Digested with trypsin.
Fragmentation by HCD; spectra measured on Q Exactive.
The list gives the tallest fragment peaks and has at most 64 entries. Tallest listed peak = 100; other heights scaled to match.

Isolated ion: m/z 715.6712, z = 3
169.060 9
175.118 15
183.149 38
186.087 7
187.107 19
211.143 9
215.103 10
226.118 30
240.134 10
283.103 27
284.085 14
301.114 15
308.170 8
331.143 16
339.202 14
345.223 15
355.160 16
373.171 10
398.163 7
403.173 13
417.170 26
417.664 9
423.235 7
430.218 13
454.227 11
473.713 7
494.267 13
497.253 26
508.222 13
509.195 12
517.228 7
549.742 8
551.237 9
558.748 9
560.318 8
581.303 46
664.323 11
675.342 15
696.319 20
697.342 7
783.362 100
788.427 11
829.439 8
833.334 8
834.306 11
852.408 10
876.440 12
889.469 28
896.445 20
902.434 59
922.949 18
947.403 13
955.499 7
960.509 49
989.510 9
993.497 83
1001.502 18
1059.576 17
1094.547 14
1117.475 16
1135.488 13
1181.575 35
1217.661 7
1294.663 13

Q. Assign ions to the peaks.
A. y1 +R = 175.118 | y3 +FT = 423.235 | y4 +A = 494.267 | y5 +S = 581.303 | y7 +SD = 783.362 | y8 +I = 896.445 | y9 +P = 993.497 | y9^2+ = 497.253 | y10 +T = 1094.547 | y11 +S = 1181.575 | y12 +L = 1294.663 | y17^2+ = 922.949 | b2 +QG = 186.087 | b3 +D = 301.114 | b4 +P = 398.163 | b2-NH3 = 169.060 | b3-H2O = 283.103 | b3-NH3 = 284.085 | b5-NH3 = 509.195 | b8-H2O = 833.334 | b8-H2O^2+ = 417.170 | b8-NH3^2+ = 417.664 | b9-NH3 = 947.403 | b9-H2O^2+ = 473.713 | b10-H2O^2+ = 517.228 | b11-NH3 = 1135.488 | PI-CO internal = 183.149 | PI internal = 211.143 | PQ internal = 226.118 | GHL internal = 308.170 | PQMGH internal = 551.237 | PQMGHL internal = 664.323

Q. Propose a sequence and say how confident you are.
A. QGDPQMGHLSTPISDSAFTR
Assignment confidence: 99%

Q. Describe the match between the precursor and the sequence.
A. Calculation gives m/z 715.6725, hence an error of -1.8 ppm.